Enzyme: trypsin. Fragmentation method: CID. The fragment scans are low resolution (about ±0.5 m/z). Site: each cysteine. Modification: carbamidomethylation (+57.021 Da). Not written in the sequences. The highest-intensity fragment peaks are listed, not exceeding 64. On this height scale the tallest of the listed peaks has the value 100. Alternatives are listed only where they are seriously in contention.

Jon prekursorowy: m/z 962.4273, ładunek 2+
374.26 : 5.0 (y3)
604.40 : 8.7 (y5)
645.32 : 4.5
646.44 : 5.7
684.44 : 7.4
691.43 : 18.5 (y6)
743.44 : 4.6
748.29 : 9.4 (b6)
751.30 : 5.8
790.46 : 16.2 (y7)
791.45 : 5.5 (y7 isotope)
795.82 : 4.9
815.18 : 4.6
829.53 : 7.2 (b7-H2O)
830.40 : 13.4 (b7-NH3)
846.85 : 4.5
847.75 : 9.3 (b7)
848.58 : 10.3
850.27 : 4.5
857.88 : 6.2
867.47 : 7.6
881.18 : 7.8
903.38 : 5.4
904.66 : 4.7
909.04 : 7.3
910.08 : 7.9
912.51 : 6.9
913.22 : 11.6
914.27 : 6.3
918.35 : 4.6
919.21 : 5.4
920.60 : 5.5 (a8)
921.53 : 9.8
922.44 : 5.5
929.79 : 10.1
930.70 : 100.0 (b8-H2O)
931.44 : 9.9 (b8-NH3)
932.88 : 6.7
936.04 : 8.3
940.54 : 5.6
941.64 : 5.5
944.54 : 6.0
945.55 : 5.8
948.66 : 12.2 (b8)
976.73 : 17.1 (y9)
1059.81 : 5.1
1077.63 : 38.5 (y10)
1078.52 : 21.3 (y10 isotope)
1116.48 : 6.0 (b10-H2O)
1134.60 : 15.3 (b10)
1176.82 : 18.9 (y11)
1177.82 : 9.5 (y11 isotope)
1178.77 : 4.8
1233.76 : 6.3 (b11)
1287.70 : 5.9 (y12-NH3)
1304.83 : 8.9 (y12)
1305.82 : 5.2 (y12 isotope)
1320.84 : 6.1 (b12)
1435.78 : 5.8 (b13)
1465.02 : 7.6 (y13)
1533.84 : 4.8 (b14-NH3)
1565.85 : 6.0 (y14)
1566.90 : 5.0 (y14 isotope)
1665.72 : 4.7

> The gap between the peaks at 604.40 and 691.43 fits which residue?
That is a gap of 87.03, so it matches serine (S) (residue mass 87.03).

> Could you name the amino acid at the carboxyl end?
That is lysine (K).

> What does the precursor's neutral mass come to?
A neutral mass of 1922.840 Da follows from (m/z − 1.00728) × 2.

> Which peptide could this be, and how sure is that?
PNM[Oxidation]TCQVTGEVSDDNLK - 99%